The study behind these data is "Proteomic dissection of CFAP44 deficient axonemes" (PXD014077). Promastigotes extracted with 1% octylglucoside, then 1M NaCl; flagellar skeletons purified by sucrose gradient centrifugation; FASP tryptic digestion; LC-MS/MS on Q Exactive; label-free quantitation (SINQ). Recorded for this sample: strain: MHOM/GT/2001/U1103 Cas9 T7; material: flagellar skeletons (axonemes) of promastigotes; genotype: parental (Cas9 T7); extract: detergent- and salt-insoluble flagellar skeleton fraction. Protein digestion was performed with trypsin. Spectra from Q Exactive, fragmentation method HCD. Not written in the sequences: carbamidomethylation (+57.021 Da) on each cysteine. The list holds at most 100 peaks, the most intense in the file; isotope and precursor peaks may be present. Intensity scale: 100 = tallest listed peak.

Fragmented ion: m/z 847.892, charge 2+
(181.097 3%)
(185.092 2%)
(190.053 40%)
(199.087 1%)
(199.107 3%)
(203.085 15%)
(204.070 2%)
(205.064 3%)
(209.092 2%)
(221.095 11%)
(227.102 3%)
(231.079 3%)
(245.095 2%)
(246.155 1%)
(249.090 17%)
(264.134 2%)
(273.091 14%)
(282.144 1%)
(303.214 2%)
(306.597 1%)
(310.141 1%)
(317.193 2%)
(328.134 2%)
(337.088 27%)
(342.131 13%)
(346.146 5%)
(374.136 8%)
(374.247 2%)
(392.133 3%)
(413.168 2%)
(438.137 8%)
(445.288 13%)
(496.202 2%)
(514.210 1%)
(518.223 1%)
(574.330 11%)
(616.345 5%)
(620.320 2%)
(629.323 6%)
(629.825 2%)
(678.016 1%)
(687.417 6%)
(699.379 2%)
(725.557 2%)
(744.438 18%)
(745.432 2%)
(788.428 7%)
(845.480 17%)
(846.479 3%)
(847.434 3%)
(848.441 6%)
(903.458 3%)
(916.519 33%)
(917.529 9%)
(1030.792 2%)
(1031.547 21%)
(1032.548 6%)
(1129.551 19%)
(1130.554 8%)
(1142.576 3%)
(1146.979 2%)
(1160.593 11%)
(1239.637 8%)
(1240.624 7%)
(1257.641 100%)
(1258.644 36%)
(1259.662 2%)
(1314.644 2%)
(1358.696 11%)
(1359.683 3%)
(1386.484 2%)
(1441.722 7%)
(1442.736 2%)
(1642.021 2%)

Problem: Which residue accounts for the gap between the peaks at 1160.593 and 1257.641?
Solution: Peak-to-peak difference 97.048; matches proline (P), residue mass 97.053.

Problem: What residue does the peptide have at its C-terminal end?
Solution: K, lysine.

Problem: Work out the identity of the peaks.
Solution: 303.214 [y2], 374.247 [y3], 445.288 [y4], 574.330 [y5], 687.417 [y6], 744.438 [y7], 845.480 [y8], 916.519 [y9], 1031.547 [y10], 1160.593 [y11], 1257.641 [y12], 629.323 [y12²⁺], 1358.696 [y13], 190.053 [b1], 337.088 [b2], 438.137 [b3], 1142.576 [y11-H2O], 1239.637 [y12-H2O], 1240.624 [y12-NH3], 620.320 [y12-H2O²⁺], 1441.722 [y14-CH4SO], 273.091 [b2-CH4SO], 374.136 [b3-CH4SO], 181.097 [TP-H2O internal], 199.107 [TP internal], 209.092 [PE-H2O internal], 221.095 [M[+15.9949]T-CO internal], 227.102 [PE internal], 231.079 [M[+15.9949]T-H2O internal], 249.090 [M[+15.9949]T internal], 328.134 [M[+15.9949]TP-H2O internal], 342.131 [PED internal], 346.146 [M[+15.9949]TP internal], 413.168 [PEDA internal], 514.210 [PEDAT internal], 629.825 [y12²⁺ iso1], 846.479 [y8 iso1], 917.529 [y9 iso1], 1032.548 [y10 iso1], 1258.644 [y12 iso1], 1442.736 [y14-CH4SO iso1]

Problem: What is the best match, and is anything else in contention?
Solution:
1) [+42.0106]-M[+15.9949]M[+15.9949]TPEDATGLEAARK (99%)

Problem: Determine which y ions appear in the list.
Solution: y2, y3, y4, y5, y6, y7, y8, y9, y10, y11, y12 and y13.

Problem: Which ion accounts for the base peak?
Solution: m/z 1257.641 is identified as y12, representing the last 12 residues (PEDATGLEAARK), charge 1+.

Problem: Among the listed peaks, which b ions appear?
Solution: b1, b2 and b3.

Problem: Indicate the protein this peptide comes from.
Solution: Paraflagellar rod protein 1D (LMXM_08_29_1750, E9ALP8), residues 1 to 15 (not unique: other genes encoding it, 1).